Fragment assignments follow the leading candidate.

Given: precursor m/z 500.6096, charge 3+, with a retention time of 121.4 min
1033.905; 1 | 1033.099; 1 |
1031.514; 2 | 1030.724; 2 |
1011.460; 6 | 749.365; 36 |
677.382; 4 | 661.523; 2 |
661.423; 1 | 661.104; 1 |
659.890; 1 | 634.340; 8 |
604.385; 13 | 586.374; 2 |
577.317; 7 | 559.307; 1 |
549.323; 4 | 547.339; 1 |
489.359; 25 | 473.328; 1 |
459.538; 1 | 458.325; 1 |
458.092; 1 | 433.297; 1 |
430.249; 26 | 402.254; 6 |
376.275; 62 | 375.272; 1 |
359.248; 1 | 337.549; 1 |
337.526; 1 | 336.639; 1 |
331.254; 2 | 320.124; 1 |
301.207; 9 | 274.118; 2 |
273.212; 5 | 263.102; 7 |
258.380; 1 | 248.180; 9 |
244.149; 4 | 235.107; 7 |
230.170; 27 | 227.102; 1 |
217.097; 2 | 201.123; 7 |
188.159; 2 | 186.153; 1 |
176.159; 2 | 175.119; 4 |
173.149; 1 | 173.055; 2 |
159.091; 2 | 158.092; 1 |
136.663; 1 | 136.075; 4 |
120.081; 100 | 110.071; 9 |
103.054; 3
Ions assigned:
* 376.28 = y1
* 489.36 = y2
* 604.39 = y3
* 301.21 = b1
* 430.25 = b2
* 577.32 = b3
* 634.34 = b4
* 749.37 = b5
* 1011.46 = b7
* 359.25 = y1-17
* 586.37 = y3-18
* 559.31 = b3-18
* 273.21 = a1
* 402.25 = a2
* 549.32 = a3
* 173.06 = int. GD
* 235.11 = int. DF-28
* 263.10 = int. DF
* 320.12 = int. FGD
* 120.08 = Imm-F
* 230.17 = intact tag
Top candidate: (tmt)-AEFGDFDIK(tmt), probability 99%
Chemical formula: C64[13C]8H108N12[15N]2O20
Theoretical neutral mass: 1498.8073 Da
Bonds covered: 8 of 8
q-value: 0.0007
From protein: PHD finger protein 6 (Phf6, Q9D4J7)
Taxon: Mus musculus
Stretches of unproven order: none

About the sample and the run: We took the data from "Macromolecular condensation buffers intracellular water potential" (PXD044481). Taxonomy: Mus musculus. The digestion used trypsin. Mass spectrometer: Q Exactive. Fragmentation method: HCD.